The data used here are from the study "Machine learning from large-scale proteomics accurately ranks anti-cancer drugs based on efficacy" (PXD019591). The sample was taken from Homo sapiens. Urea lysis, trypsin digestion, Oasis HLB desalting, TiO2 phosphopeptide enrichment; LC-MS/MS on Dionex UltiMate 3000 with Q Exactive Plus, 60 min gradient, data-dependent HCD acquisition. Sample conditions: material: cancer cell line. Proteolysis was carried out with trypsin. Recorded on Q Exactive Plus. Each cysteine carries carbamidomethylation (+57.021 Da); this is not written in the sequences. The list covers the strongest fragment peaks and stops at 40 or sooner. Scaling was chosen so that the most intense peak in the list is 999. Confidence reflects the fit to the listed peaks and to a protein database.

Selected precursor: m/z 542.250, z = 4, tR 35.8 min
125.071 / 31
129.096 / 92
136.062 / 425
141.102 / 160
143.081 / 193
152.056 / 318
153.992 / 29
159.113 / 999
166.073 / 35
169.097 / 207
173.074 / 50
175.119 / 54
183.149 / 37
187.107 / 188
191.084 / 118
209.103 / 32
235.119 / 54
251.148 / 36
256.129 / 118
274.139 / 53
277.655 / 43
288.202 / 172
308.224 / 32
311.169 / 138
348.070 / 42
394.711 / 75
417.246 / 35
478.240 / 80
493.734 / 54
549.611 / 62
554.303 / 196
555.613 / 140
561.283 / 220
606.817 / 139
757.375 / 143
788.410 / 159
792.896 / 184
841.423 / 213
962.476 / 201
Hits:
  SVS[+79.9663]MPAETAHISSPHHELR, likely
  S[+79.9663]VSMPAETAHISSPHHELR, long shot
From protein: Inactive rhomboid protein 1 (RHBDF1, Q96CC6)
Measured neutral mass: 2164.971 Da
Peak annotations (best match):
175.119,y1
288.202,y2
417.246,y3
554.303,y4
277.655,y4^2
788.410,y6
394.711,y6^2
962.476,y8
606.817,y10^2
757.375,y13^2
792.896,y14^2
841.423,y15^2
561.283,y15^3
187.107,b2
169.097,b2-H2O
256.129,b3-H3PO4
159.113,a2
209.103,AH internal
235.119,PH internal
251.148,HI internal